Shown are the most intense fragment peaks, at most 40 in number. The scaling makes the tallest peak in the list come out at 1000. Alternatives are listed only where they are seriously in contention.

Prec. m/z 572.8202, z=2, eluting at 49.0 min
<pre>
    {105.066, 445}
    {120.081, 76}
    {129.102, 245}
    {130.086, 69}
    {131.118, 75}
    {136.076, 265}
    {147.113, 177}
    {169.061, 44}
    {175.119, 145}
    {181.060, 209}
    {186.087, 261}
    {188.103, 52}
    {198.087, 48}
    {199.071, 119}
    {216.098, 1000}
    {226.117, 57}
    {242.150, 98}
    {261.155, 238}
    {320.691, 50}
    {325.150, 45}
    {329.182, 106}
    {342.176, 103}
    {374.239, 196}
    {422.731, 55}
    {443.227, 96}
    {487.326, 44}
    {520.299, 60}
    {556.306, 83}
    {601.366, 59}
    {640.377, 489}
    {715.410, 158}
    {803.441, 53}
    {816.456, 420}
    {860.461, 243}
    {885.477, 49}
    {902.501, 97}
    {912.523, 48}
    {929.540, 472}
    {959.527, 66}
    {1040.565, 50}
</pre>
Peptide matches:
* SQLTNNILNK - 0.99
Mods: none | Molecular formula: C48H85N15O17 | Calculated monoisotopic mass: 1143.6248 Da | Precursor mass error: +0.9 ppm | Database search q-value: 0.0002 | From protein: DNA-directed RNA polymerase subunit beta'' (rpoC2, P06274) | Residues: 536-545 | Neutral mass: 1143.626 Da | Order taken from the database: S1-Q2
Peak labels: 216.098 b2; 929.540 y8; 816.456 y7; 129.102 y1-H2O; 261.155 y2; 374.239 y3; 147.113 y1; 715.410 y6; 199.071 b2-NH3; 329.182 b3; 342.176 int. NNI; 242.150 int. QL; 443.227 int. LTNN; 130.086 y1-NH3; 520.299 y9-H2O++; 601.366 y5; 188.103 a2; 1040.565 y9-NH3; 912.523 y8-NH3; 198.087 b2-H2O; 487.326 y4

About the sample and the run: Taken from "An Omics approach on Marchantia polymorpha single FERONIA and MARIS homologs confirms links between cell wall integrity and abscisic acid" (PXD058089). The sample is from Marchantia polymorpha. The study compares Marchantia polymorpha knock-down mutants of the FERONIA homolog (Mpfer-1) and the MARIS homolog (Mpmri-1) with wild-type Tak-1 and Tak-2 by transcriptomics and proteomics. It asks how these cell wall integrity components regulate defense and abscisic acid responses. Sample conditions: run type: fraction series; material: thallus with rhizoids; pooled conditions: Tak-1, Tak-2, Mpfer-1, Mpmri-1; extract: strong cation exchange fractionation; fraction: SCX fraction 7. Enzymatic digestion was performed using trypsin. The peptide ions were fragmented by HCD; the mass spectrometer was Q Exactive Plus.